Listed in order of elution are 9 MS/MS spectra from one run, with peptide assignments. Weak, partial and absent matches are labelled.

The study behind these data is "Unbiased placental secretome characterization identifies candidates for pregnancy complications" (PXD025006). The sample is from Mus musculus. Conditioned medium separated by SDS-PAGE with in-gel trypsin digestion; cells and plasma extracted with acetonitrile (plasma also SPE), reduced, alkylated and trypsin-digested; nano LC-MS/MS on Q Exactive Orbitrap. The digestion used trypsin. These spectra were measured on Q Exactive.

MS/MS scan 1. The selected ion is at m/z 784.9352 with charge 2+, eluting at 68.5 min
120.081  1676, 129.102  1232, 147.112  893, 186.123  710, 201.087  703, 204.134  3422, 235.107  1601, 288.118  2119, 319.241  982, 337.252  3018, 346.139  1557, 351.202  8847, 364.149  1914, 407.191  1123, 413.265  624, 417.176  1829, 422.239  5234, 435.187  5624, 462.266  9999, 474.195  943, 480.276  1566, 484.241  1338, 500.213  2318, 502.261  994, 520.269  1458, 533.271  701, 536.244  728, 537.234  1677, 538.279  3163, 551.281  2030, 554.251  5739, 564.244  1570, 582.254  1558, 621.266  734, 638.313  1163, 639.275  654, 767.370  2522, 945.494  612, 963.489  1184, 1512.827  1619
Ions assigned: none made
Assignment: no confident match

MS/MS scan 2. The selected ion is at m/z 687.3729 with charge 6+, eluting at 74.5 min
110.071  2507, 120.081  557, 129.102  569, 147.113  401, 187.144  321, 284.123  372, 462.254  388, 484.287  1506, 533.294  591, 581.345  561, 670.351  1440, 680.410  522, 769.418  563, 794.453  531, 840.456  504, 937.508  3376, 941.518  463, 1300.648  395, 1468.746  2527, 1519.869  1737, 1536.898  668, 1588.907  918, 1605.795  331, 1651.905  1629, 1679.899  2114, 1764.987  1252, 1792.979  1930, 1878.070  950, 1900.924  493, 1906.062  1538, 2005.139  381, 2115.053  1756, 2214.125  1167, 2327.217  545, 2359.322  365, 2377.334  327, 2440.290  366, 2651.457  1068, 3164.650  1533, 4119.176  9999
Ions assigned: 147.11 y1 +K; 462.25 y4 +SLD; 533.29 y5 +A; 670.35 y6 +H; 769.42 y7 +V; 840.46 y8 +A; 937.51 y9 +P; 1300.65 y12 +DFT; 1468.75 y14 +PA; 1605.80 y15 +H; 1900.92 y18 +ASH; 2115.05 y20 +TL; 2214.13 y21 +V; 2327.22 y22 +L; 2440.29 y23 +L; 484.29 b4; 581.35 b5 +P; 680.41 b6 +V; 794.45 b7 +N; 941.52 b8 +F; 1519.87 b13; 1679.90 b14 +C(+57.02); 1792.98 b15 +L; 1906.06 b16 +L; 2005.14 b17 +V; 2377.33 b21; 2651.46 b23 +HH; 129.10 y1-H2O; 2359.32 b21-H2O; 3164.65 b28-H2O; 1651.91 a14; 1764.99 a15; 1878.07 a16; 4119.18 prec; 284.12 internal PAD; 110.07 imm H; 120.08 imm F
Assignment: LRVDPVNFKLLSHC(+57.02)LLVTLASHHPADFTPAVHASLDK [0.99]
Error: +1.2 ppm
Order not shown by the fragments: L1-D4, K9-H13, T18-L19, A20-S21, P24-A25, D26-T28, S34-D36

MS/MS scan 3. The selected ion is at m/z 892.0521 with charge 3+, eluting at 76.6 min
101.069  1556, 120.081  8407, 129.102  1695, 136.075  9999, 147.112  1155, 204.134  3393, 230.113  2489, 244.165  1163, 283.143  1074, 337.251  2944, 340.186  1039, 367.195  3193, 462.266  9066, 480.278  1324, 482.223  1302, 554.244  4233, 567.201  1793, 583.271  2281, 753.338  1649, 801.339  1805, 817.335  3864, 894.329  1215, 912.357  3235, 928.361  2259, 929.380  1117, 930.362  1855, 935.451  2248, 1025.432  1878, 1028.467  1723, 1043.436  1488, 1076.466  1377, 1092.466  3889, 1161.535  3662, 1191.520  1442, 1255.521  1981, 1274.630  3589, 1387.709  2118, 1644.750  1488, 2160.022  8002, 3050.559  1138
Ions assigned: 147.11 y1 +K; 204.13 y2 +G; 367.20 y3 +Y; 482.22 y4 +D; 583.27 y5 +T; 817.34 y7 +SM(+15.99); 1092.47 y9 +FQ; 1255.52 y10 +Y; 930.36 b9; 1043.44 b10 +L; 129.10 y1-H2O; 753.34 y7-CH4SO; 928.36 y8-NH3; 1028.47 y9-CH4SO; 1191.52 y10-CH4SO; 567.20 b6-NH3; 912.36 b9-H2O; 1025.43 b10-H2O; 230.11 internal TQ; 120.08 imm F; 136.08 imm Y
Assignment: QADGPDMQSLFTQYFQSM(+15.99)TDYGK [0.90]
Error: -0.7 ppm
Protein match: Apolipoprotein A-II (Apoa2, P09813)
Order not shown by the fragments: Q1-S9, F11-Q13, F15-Q16, S17-M18

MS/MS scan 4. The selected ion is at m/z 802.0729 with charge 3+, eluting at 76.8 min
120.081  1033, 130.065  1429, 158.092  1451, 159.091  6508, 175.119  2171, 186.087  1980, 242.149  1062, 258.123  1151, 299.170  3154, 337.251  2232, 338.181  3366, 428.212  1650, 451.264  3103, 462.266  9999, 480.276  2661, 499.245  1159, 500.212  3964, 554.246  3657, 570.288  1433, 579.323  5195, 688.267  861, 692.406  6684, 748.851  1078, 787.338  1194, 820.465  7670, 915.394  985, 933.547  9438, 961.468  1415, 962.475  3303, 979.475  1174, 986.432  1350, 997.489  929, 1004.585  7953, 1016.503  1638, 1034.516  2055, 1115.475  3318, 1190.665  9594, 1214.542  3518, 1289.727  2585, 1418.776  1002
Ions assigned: 175.12 y1 +R; 338.18 y2 +Y; 451.26 y3 +L; 579.32 y4 +Q; 692.41 y5 +L; 820.47 y6 +Q; 933.55 y7 +L; 1004.59 y8 +A; 1190.67 y9 +W; 1289.73 y10 +V; 1418.78 y11 +E; 186.09 b2 +NA; 299.17 b3 +L; 428.21 b4 +E; 499.25 b5 +A; 570.29 b6 +A; 787.34 b8 +GC(+57.02); 915.39 b9 +Q; 986.43 b10 +A; 1115.48 b11 +E; 1214.54 b12 +V; 158.09 a2; 242.15 internal LQ; 258.12 internal WA; 159.09 imm W
Assignment: NALEAAGC(+57.02)QAEVWALQLQLYR [0.99]
Error: -1.5 ppm
Protein match: Apolipoprotein F (Apof, Q91V80)
Order not shown by the fragments: N1-A2, G7-C8

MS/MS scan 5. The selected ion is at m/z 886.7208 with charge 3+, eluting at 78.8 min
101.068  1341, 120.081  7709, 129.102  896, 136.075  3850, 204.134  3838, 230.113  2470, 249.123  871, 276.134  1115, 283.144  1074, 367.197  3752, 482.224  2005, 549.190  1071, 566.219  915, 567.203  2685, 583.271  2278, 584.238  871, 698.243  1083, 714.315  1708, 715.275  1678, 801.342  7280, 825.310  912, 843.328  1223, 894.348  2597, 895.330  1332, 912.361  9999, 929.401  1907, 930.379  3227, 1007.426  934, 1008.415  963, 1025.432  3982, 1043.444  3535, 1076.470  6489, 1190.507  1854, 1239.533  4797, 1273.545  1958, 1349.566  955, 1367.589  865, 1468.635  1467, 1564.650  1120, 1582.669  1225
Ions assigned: 204.13 y2 +GK; 367.20 y3 +Y; 482.22 y4 +D; 583.27 y5 +T; 714.32 y6 +M; 801.34 y7 +S; 929.40 y8 +Q; 1076.47 y9 +F; 1239.53 y10 +Y; 1367.59 y11 +Q; 1468.64 y12 +T; 715.28 b7; 843.33 b8 +Q; 1043.44 b10 +SL; 1190.51 b11 +F; 1582.67 b14 +TQY; 129.10 y1-H2O; 566.22 b6-H2O; 567.20 b6-NH3; 698.24 b7-NH3; 825.31 b8-H2O; 1025.43 b10-H2O; 1273.55 b12-H2O; 230.11 internal TQ; 249.12 internal FT; 276.13 internal FQ; 120.08 imm F; 136.08 imm Y
Assignment: QADGPDMQSLFTQYFQSMTDYGK [0.99]
Error: -0.3 ppm
Protein match: Apolipoprotein A-II (Apoa2, P09813)
Order not shown by the fragments: Q1-M7, S9-L10, G22-K23

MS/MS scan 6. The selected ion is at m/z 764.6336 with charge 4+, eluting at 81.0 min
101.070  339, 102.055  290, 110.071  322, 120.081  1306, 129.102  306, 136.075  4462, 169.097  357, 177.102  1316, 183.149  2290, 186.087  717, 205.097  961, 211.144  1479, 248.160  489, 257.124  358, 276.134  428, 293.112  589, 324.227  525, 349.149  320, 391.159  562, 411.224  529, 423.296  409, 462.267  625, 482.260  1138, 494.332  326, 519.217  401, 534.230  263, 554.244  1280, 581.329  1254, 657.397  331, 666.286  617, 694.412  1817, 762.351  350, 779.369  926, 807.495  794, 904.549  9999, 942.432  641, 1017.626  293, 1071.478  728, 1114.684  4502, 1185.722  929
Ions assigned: 248.16 y2 +TK; 411.22 y3 +Y; 482.26 y4 +A; 581.33 y5 +V; 694.41 y6 +L; 807.50 y7 +L; 904.55 y8 +P; 1017.63 y9 +L; 1114.68 y10 +P; 1185.72 y11 +A; 657.40 y12²⁺ +Q; 205.10 b2 +GF; 276.13 b3 +A; 391.16 b4 +D; 519.22 b5 +Q; 666.29 b6 +F; 779.37 b7 +L; 942.43 b8 +Y; 1071.48 b9 +E; 129.10 y1-H2O; 762.35 b7-NH3; 177.10 a2; 169.10 internal AP; 183.15 internal PL-CO; 186.09 internal GQ; 211.14 internal PL; 257.12 internal GQA; 293.11 internal YE; 324.23 internal LPL; 349.15 internal YGQ; 423.30 internal PLLV; 494.33 internal PLLVA; 101.07 imm Q; 102.06 imm E; 120.08 imm F; 136.08 imm Y
Assignment: GFADQFLYEYSSNYGQAPLPLLVAYTK [0.99]
Error: +1.2 ppm
Protein match: Vitamin D-binding protein (Gc, P21614)
Order not shown by the fragments: G1-F2, Y10-G15, T26-K27

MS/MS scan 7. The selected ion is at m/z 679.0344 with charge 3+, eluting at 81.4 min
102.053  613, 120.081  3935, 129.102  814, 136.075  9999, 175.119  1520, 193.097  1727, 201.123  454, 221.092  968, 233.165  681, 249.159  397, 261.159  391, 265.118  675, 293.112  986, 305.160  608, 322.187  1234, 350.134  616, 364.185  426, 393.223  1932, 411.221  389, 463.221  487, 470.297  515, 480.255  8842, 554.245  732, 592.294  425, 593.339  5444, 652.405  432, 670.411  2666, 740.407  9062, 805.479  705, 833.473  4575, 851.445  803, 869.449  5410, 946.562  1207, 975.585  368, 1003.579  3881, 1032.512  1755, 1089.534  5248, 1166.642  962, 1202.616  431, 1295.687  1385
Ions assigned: 175.12 y1 +R; 322.19 y2 +F; 393.22 y3 +A; 480.26 y4 +S; 593.34 y5 +L; 740.41 y6 +F; 869.45 y7 +E; 1032.51 y8 +Y; 1089.53 y9 +G; 1202.62 y10 +L; 470.30 b4; 670.41 b6 +SL; 833.47 b7 +Y; 946.56 b8 +L; 1003.58 b9 +G; 1166.64 b10 +Y; 1295.69 b11 +E; 305.16 y2-NH3; 851.45 y7-H2O; 652.41 b6-H2O; 805.48 a7; 975.59 a9; 193.10 internal GY-CO; 201.12 internal IS; 221.09 internal GY; 233.17 internal FL-CO; 261.16 internal FL; 265.12 internal YE-CO; 293.11 internal YE; 350.13 internal GYE; 364.19 internal SLY; 463.22 internal LGYE; 102.05 imm E; 120.08 imm F; 136.08 imm Y
Assignment: KIDISLYLGYEFLSAFR [0.99]
Error: -0.6 ppm
Protein match: Inhibitor of carbonic anhydrase (Inhca, Q9DBD0)
Order not shown by the fragments: K1-I4, S5-L6

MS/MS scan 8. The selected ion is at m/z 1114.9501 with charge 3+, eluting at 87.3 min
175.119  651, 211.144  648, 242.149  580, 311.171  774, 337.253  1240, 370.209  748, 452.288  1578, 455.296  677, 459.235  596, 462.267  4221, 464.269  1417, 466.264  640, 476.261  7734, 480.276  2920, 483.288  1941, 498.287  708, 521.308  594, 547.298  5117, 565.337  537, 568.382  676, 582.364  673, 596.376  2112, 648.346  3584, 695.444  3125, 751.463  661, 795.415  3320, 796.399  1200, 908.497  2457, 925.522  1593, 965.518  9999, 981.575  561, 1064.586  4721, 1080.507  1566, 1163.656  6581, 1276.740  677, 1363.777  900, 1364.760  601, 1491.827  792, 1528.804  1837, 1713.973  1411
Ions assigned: 175.12 y1 +R; 476.26 y4 +PGF; 547.30 y5 +A; 648.35 y6 +T; 795.42 y7 +F; 908.50 y8 +L; 965.52 y9 +G; 1064.59 y10 +V; 1163.66 y11 +V; 1276.74 y12 +I; 1363.78 y13 +S; 1491.83 y14 +Q; 370.21 b4; 483.29 b5 +L; 596.38 b6 +L; 695.44 b7 +V; 981.58 b10 +TQG; 1528.80 b16; 459.24 y4-NH3; 466.26 b5-NH3; 455.30 a5; 568.38 a6; 211.14 internal PL; 242.15 internal IQ; 452.29 internal PLLQ
Assignment: AIQGLLVTQGGSSSQTPLLQSIVVGLFTAPGFR [0.99]
Error: -1.9 ppm
Protein match: Angiotensinogen (Agt, Q3UTR7)
Order not shown by the fragments: A1-G4, T8-G10, G11-T16, P17-L19, P30-F32

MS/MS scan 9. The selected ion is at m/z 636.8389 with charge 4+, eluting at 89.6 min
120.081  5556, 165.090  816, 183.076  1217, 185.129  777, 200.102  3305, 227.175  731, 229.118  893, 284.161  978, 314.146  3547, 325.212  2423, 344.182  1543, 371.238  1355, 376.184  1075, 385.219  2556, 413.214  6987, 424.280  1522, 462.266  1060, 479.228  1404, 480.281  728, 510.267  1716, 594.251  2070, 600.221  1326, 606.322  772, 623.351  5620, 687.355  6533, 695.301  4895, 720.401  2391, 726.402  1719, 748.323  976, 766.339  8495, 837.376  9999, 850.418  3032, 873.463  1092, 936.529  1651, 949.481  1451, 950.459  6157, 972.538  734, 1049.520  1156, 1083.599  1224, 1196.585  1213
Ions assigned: 479.23 y4; 594.25 y5 +D; 695.30 y6 +T; 766.34 y7 +A; 837.38 y8 +A; 950.46 y9 +I; 1049.52 y10 +V; 1196.59 y11 +F; 200.10 b2 +AQ; 314.15 b3 +N; 413.21 b4 +V; 510.27 b5 +P; 623.35 b6 +L; 720.40 b7 +P; 748.32 y7-H2O; 183.08 b2-NH3; 606.32 b6-NH3; 385.22 a4; 185.13 internal IA; 229.12 internal VE; 284.16 internal PVS; 376.18 internal VEF; 120.08 imm F
Assignment: AQNVPLPVSTLVEFVIAATDC(+57.02)TAK [0.99]
Error: -1.6 ppm
Protein match: Alpha-2-HS-glycoprotein (Ahsg, P29699)
Order not shown by the fragments: A1-Q2, V8-E13, C21-K24